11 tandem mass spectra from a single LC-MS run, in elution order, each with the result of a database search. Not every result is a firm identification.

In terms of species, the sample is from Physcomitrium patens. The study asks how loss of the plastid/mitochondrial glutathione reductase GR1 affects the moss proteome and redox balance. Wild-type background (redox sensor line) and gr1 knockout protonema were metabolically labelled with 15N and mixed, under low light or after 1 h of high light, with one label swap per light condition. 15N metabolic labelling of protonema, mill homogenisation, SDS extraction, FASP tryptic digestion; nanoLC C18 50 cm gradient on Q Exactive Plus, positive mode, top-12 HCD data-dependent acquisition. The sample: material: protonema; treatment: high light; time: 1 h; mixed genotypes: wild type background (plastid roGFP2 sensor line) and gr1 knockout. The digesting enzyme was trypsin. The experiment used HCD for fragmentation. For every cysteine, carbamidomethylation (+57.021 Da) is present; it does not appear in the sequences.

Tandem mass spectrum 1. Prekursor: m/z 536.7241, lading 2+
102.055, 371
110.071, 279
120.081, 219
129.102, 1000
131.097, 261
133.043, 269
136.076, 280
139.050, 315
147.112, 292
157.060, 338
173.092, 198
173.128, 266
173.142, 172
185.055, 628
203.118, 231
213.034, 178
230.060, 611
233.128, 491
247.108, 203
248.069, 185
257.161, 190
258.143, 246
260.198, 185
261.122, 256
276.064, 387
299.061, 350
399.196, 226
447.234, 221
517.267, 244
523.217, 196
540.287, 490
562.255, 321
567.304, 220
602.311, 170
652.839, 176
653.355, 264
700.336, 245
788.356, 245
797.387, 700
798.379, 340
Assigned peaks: 120.081 F immonium | 129.102 y1-18 | 133.043 a1 | 136.076 Y immonium | 147.112 y1 | 248.069 a2 | 257.161 y2-18 | 258.143 y2-17 | 276.064 b2 | 399.196 y6^2+ | 523.217 internal-DPYF | 700.336 y5 | 797.387 y6
Likeliest peptide: CDPYFDQK
Est. probability: 0.90

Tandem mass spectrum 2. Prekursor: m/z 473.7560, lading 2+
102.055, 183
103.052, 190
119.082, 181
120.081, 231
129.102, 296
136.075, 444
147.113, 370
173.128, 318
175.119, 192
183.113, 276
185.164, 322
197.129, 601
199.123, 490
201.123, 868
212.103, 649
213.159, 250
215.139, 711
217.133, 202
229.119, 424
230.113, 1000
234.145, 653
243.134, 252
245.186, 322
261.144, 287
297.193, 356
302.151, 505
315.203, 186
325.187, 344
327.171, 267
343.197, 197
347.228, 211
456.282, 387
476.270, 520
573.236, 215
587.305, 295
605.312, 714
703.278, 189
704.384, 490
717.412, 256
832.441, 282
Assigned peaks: 102.055 a1 | 129.102 y1-18 | 147.113 y1 | 215.139 a2 | 234.145 y2 | 243.134 b2 | 347.228 y3 | 476.270 y4 | 587.305 y5-18 | 605.312 y5 | 704.384 y6
Likeliest peptide: ELVEELSK
Est. probability: 0.90

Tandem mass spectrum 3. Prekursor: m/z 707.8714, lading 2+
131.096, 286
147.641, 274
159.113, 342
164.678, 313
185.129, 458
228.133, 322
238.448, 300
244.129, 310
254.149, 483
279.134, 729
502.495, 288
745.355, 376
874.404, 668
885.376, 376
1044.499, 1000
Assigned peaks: 185.129 b2 | 244.129 internal-SVG | 254.149 b3-18 | 745.355 y6 | 874.404 y7 | 1044.499 y9
Likeliest peptide: LASVGLENNEVNR
Est. probability: 0.90

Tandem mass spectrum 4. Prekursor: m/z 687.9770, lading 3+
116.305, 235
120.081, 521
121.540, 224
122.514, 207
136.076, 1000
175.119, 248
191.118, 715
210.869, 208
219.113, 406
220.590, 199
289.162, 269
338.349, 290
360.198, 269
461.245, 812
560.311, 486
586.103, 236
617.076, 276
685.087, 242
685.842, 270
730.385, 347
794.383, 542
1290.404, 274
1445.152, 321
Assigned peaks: 120.081 F immonium | 136.076 Y immonium | 175.119 y1 | 191.118 a2 | 219.113 b2 | 289.162 y2 | 360.198 y3 | 461.245 y4 | 560.311 y5 | 730.385 y7-64 | 794.383 y7
Likeliest peptide: AFNPTQSEETYSM(ox)VTANR
Est. probability: 0.90

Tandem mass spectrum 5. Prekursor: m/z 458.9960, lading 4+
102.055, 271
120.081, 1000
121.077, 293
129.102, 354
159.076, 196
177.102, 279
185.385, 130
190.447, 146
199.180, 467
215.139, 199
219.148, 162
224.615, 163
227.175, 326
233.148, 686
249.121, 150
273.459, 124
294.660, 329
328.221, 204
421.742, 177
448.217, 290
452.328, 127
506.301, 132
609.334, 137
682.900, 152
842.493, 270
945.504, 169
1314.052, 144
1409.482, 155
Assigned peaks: 102.055 E immonium | 120.081 F immonium | 177.102 a2 | 224.615 b4^2+ | 421.742 y7^2+ | 448.217 b4 | 609.334 y10^2+ | 842.493 y7
Likeliest peptide: GFKDPAEFVNSIQKPR
Est. probability: 0.60

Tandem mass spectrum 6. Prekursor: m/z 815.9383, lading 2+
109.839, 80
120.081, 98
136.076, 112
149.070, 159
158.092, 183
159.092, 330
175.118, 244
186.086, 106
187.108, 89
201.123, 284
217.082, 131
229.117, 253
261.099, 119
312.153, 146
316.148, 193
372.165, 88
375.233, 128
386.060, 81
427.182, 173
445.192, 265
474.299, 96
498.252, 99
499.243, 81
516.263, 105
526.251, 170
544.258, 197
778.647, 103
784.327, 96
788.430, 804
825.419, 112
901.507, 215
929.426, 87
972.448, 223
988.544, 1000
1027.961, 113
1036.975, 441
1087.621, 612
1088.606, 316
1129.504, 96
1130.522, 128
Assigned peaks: 158.092 y1-17 | 175.118 y1 | 186.086 internal-GQ | 187.108 internal-VS | 201.123 a2 | 217.082 internal-TD | 229.117 b2 | 312.153 b3-18 | 316.148 internal-VTD | 375.233 y3 | 427.182 b4-18 | 445.192 b4 | 474.299 y4 | 516.263 a5 | 526.251 b5-18 | 544.258 b5 | 788.430 y7 | 901.507 y8 | 988.544 y9 | 1087.621 y10
Likeliest peptide: EVTDVVSIGQEVTVR
Est. probability: 0.99

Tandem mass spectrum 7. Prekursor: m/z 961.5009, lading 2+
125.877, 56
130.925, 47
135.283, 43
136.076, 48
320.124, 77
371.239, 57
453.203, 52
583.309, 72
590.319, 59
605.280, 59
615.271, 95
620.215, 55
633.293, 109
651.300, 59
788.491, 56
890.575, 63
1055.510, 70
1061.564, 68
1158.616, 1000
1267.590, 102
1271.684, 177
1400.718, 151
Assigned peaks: 136.076 Y immonium | 320.124 b3-18 | 590.319 y6 | 633.293 b6-18 | 651.300 b6 | 1061.564 y11 | 1158.616 y12 | 1271.684 y13 | 1400.718 y14
Likeliest peptide: YSSLAELPEGSVVGSASLR
Est. probability: 0.90

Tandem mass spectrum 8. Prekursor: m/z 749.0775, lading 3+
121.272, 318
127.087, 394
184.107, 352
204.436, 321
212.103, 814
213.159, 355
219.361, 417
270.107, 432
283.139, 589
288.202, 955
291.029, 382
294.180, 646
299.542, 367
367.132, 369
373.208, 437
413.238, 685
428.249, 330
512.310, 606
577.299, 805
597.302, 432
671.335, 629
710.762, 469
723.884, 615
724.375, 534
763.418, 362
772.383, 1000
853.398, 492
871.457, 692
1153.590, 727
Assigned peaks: 184.107 internal-PN-28 | 212.103 internal-PN | 213.159 b2 | 283.139 internal-PNA | 294.180 internal-PPV | 373.208 y3 | 413.238 b4 | 512.310 b5 | 577.299 y11^2+ | 671.335 y6 | 723.884 y14^2+ | 772.383 y7 | 871.457 y8 | 1153.590 y11
Likeliest peptide: VLEAVLSSPPVPNAVTPSNPEK
Est. probability: 0.90

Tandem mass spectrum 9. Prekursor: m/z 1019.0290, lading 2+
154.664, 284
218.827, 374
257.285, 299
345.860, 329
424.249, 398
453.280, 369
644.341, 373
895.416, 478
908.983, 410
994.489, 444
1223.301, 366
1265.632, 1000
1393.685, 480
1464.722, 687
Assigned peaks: 424.249 internal-PLAAA | 644.341 b7 | 895.416 y8 | 908.983 y18^2+ | 994.489 y9 | 1265.632 y12 | 1393.685 y13 | 1464.722 y14
Likeliest peptide: YGPLAAAQGTIVVDNSSAFR
Est. probability: 0.90

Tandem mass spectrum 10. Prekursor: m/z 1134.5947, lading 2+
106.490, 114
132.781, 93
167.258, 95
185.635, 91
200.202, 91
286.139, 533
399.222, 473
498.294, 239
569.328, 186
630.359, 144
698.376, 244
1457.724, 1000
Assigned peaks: 286.139 b3 | 399.222 b4 | 498.294 b5 | 569.328 b6 | 630.359 y5 | 698.376 b7 | 1457.724 y13
Likeliest peptide: DAVIVAELPTSQDDAIQQVQK
Est. probability: 0.90

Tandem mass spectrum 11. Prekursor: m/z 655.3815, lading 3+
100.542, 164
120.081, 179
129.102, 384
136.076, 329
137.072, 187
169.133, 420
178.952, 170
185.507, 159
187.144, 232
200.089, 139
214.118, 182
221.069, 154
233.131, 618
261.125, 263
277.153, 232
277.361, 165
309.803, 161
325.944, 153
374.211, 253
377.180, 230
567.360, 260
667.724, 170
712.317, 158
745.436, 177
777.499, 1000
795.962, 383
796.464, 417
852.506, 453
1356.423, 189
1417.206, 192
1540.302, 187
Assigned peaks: 233.131 a2 | 261.125 b2 | 374.211 b3 | 567.360 y5 | 745.436 y13^2+ | 777.499 y7 | 795.962 y14^2+ | 796.464 y14^2+ 13C | 852.506 y15^2+
Likeliest peptide: M(ox)LITLDENLKPLPVPVR
Est. probability: 0.90